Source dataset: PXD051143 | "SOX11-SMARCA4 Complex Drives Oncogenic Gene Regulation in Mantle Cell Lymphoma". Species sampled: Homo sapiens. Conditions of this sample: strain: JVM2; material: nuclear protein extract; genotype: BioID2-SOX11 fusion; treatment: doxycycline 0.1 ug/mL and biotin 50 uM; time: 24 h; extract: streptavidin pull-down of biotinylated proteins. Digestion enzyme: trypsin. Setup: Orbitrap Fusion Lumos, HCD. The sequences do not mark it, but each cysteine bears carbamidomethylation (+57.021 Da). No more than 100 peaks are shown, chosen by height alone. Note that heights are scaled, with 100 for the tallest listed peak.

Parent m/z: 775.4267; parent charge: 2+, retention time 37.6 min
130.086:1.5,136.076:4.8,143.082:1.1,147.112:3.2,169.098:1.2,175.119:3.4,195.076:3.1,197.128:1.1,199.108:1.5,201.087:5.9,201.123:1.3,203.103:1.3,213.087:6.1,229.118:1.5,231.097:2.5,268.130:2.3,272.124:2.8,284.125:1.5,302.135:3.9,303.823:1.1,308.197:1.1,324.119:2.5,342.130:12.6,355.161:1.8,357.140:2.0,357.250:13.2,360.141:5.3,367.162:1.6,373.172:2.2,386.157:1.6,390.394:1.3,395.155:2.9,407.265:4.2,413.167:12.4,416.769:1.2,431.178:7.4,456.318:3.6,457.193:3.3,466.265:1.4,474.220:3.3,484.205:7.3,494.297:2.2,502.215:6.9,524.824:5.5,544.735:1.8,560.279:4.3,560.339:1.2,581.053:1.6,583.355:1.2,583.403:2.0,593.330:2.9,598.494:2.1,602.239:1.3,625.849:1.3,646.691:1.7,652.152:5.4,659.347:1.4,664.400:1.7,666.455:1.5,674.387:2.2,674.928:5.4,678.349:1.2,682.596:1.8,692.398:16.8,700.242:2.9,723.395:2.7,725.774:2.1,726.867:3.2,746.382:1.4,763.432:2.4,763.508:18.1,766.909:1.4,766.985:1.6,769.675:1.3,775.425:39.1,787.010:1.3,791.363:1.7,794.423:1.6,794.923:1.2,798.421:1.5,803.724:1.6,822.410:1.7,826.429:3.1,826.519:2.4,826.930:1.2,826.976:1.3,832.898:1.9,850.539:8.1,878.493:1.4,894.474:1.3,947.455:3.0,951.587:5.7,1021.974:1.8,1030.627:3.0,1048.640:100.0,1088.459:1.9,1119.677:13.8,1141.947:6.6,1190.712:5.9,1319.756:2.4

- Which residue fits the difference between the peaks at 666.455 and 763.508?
  The step is 97.053; proline (P) has residue mass 97.053 and matches it.

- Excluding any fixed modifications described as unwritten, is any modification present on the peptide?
  Nope.

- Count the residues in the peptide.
  15 residues.

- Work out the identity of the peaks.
  147.112,y1
357.250,y3
456.318,y4
666.455,y6
763.508,y7
850.539,y8
951.587,y9
1048.640,y10
524.824,y10(2+)
1119.677,y11
560.339,y11(2+)
1190.712,y12
1319.756,y13
231.097,b2
360.141,b3
431.178,b4
502.215,b5
130.086,y1-NH3
416.769,y8-H2O(2+)
1030.627,y10-H2O
213.087,b2-H2O
342.130,b3-H2O
413.167,b4-H2O
484.205,b5-H2O
203.103,a2
474.220,a5
766.909,precursor-NH3(2+)
775.425,precursor(2+)
143.082,internal-AA
169.098,internal-AP
197.128,internal-VP
199.108,internal-PT
201.087,internal-EA
272.124,internal-EAA
284.125,internal-TEA-H2O
302.135,internal-TEA
308.197,internal-PPI
373.172,internal-TEAA
407.265,internal-PPIV
593.330,internal-PTSPPI

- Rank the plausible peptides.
  1) ETEAAPTSPPIVPLK	99%

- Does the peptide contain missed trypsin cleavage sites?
  None present.

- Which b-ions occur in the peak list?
  b2, b3, b4 and b5.